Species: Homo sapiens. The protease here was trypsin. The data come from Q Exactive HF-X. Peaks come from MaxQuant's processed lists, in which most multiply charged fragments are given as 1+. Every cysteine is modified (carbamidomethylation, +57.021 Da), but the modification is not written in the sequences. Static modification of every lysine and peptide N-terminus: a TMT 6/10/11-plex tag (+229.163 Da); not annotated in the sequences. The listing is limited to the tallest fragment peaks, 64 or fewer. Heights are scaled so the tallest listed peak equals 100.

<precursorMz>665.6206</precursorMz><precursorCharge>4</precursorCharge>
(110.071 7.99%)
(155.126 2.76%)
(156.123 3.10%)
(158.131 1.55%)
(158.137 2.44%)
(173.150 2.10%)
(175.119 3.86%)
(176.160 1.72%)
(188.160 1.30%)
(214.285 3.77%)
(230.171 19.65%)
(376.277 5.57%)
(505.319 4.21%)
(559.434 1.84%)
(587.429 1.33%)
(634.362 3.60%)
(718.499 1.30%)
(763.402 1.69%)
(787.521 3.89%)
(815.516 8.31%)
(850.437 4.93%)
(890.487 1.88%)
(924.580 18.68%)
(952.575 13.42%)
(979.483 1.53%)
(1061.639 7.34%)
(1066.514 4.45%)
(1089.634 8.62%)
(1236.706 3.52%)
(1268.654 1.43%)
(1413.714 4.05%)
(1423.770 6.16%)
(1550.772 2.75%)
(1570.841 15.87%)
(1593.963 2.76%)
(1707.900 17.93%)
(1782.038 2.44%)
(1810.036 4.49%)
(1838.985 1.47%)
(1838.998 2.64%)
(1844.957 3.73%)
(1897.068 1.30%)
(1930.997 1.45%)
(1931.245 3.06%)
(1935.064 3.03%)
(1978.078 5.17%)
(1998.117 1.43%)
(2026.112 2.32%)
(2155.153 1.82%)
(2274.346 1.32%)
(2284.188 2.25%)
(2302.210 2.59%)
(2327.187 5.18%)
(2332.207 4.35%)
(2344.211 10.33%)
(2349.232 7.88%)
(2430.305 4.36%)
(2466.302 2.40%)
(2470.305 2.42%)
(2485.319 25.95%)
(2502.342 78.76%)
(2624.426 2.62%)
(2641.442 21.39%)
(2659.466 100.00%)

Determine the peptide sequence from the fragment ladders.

The precursor m/z of 665.6206 at charge 4+ translates to a neutral mass of 2658.453 Da.

We read the y series from the C-terminus, starting from water plus a proton (19.018):
y1 376.277: +357.259 = K(+229.16)
y2 505.319: +129.042 = E
y3 634.362: +129.043 = E
y4 763.402: +129.040 = E
y5 850.437: +87.035 = S
y6 979.483: +129.046 = E
y7 1066.514: +87.031 = S
y8 1423.770: +357.256 = K(+229.16)
y9 1570.841: +147.071 = F
y10 1707.900: +137.059 = H
y11 1844.957: +137.057 = H
Remaining mass between the last y ion and MH+: 814.50 = an unassigned stretch

b ions read from the N-terminal end; the starting point is a proton (1.007):
b1 587.429: +586.422 = K(+229.16) with the terminal +229.16
b3 815.516: +228.087 = a gap, perhaps M + P, or N + N
b4 952.575: +137.059 = H
b5 1089.634: +137.059 = H
b6 1236.706: +147.072 = F
b7 1593.963: +357.257 = K(+229.16)
b9 1810.036: +216.073 = a gap, perhaps D + T, or E + S
b10 1897.068: +87.032 = S
b11 2026.112: +129.044 = E
b12 2155.153: +129.041 = E
b13 2284.188: +129.035 = E
MH+ - H2O - last b ion: 357.26 = K(+229.16)

From these steps alone: K(228.087 Da)HHFKSESEEEK.

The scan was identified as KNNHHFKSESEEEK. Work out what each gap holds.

NN accounts for the 228.087 gap (calc. 228.086).
The whole peptide comes to 2658.454 Da, against 2658.453 measured.

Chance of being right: 0.99
Peaks accounted for:
* 2659.466 = precursor
* 230.171 = cleaved tag
* 924.580 = a4
* 1707.900 = y10
* 1570.841 = y9
* 952.575 = b4
* 1089.634 = b5
* 815.516 = b3
* 110.071 = immonium H
* 1061.639 = a5
* 1423.770 = y8
* 376.277 = y1
* 850.437 = y5
* 1810.036 = b9
* 1066.514 = y7
* 505.319 = y2
* 787.521 = a3
* 1844.957 = y11
* 634.362 = y3
* 1236.706 = b6
* 1593.963 = b7
* 1782.038 = a9
* 2026.112 = b11
* 2284.188 = b13
* 559.434 = a1
* 2155.153 = b12
* 763.402 = y4
* 979.483 = y6
* 1998.117 = a11
* 587.429 = b1
* 1897.068 = b10